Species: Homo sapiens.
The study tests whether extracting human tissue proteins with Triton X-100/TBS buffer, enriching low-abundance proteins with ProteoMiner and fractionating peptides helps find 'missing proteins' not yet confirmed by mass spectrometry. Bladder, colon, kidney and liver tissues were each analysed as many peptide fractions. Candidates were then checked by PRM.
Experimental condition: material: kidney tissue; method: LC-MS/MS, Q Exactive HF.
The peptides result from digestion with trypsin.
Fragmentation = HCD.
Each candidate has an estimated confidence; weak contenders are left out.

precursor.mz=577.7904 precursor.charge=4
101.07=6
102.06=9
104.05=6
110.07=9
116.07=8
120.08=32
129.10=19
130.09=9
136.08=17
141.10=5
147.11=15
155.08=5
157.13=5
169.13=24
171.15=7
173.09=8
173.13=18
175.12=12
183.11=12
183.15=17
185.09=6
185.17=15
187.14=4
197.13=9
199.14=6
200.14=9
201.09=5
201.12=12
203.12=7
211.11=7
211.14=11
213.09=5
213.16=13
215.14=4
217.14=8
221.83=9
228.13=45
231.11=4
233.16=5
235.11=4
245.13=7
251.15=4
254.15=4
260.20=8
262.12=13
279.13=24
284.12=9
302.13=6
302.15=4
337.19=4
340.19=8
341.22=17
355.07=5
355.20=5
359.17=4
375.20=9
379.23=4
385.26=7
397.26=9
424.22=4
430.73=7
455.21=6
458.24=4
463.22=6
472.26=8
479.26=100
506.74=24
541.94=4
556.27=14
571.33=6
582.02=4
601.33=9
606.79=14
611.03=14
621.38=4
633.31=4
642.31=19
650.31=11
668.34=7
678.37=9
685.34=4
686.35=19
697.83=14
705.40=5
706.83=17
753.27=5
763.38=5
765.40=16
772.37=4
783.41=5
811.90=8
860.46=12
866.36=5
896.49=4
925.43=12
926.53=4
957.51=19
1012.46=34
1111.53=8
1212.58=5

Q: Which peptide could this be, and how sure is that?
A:
#1 LNIMVDPLEATVSC[+57.0215]SGSHHIK [almost certain, 99%]

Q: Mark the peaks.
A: y1 at 147.11, y2 at 260.20, y3 at 397.26, y6 at 678.37, y7 at 765.40, y8 at 925.43, y8^2 at 463.22, y9 at 1012.46, y9^2 at 506.74, y10 at 1111.53, y10^2 at 556.27, y11 at 1212.58, y11^2 at 606.79, y12^2 at 642.31, y13^2 at 706.83, y14^2 at 763.38, y15^2 at 811.90, b2 at 228.13, b3 at 341.22, b4 at 472.26, b5 at 571.33, b6 at 686.35, b7 at 783.41, b8 at 896.49, y1-H2O at 129.10, y1-NH3 at 130.09, y12-H2O^2 at 633.31, y13-H2O^2 at 697.83, b2-NH3 at 211.11, b6-H2O at 668.34, a2 at 200.14, int. EAT-H2O at 284.12, int. EAT at 302.13, int. PLE at 340.19, int. NIM at 359.17, int. DPLE at 455.21, int. NIMV at 458.24, E immonium at 102.06, M immonium at 104.05, H immonium at 110.07

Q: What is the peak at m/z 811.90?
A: At m/z 811.90: y15^2, corresponding to the last 15 residues (PLEATVSCSGSHHIK), charge 2+.

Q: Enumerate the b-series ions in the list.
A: b2, b3, b4, b5, b6, b7 and b8.

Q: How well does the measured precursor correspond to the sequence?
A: Using the theoretical m/z of 577.7911, one obtains an error of -1.1 ppm.